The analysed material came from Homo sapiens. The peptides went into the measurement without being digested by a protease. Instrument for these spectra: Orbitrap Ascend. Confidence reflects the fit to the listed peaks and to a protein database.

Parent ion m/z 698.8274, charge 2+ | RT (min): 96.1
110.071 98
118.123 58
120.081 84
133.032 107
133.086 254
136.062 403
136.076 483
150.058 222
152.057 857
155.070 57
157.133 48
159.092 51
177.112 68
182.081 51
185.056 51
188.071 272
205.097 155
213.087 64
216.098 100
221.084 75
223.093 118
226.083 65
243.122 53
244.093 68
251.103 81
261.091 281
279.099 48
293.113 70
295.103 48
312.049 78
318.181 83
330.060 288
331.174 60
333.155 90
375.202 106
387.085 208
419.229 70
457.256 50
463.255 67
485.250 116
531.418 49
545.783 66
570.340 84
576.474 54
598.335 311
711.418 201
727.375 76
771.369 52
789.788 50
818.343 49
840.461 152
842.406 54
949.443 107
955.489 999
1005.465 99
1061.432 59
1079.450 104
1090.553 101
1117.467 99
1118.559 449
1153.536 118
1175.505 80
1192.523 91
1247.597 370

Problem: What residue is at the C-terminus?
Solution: Methionine [M].

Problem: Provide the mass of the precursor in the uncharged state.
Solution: Taking the proton mass 1.00728 off the m/z and then multiplying by 2 gives 1395.640 Da.

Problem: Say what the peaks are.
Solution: 150.058 = y1 | 279.099 = y2 | 485.250 = b4 | 598.335 = b5 | 711.418 = b6 | 840.461 = b7 | 955.489 = b8 | 1118.559 = b9 | 1247.597 = b10 | 261.091 = y2-H2O | 157.133 = a2 | 457.256 = a4 | 570.340 = a5 | 1090.553 = a9 | 110.071 = H immonium | 136.076 = Y immonium

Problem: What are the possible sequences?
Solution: IAYHLLEDYEM
Confidence in the match: 0.99
Alternative assignments: none close

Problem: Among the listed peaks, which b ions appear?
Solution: b4, b5, b6, b7, b8, b9 and b10.

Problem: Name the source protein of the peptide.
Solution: N-alpha-acetyltransferase 15, NatA auxiliary subunit (NAA15, Q9BXJ9), residues 156 to 166.